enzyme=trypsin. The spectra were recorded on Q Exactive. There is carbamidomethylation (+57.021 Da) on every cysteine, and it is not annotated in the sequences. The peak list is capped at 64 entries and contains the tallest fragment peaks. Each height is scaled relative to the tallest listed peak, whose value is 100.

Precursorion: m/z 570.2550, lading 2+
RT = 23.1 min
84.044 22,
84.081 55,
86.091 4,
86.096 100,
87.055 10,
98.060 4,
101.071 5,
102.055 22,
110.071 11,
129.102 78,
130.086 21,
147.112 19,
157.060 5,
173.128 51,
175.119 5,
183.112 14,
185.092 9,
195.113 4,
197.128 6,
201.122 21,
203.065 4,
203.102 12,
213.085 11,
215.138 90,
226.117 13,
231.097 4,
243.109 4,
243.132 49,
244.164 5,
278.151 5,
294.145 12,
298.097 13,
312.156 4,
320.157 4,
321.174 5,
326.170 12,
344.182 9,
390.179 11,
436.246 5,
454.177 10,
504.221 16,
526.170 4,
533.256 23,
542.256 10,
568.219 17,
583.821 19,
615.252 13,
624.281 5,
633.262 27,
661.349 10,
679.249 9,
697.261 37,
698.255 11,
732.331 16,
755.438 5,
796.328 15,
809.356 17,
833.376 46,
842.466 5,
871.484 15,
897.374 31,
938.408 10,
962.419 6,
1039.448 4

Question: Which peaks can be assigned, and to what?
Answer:
y1	147.112
y2	294.145
y3	454.177
y4	568.219
y5	697.261
y6	796.328
y7	897.374
b2	243.132
b3	344.182
y1-H2O	129.102
y1-NH3	130.086
y3-CH4SO	390.179
y4-CH4SO	504.221
y5-CH4SO	633.262
y5-H2O	679.249
y6-CH4SO	732.331
y7-CH4SO	833.376
y8-CH4SO	962.419
b3-H2O	326.170
a2	215.138
imm(E-H2O)	84.044
imm(K-NH3)	84.081
imm(L/I)	86.096
imm(N)	87.055
imm(E)	102.055

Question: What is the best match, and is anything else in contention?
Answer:
  LETVENCM[Oxidation]K - 99%

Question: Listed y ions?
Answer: y1, y2, y3, y4, y5, y6 and y7.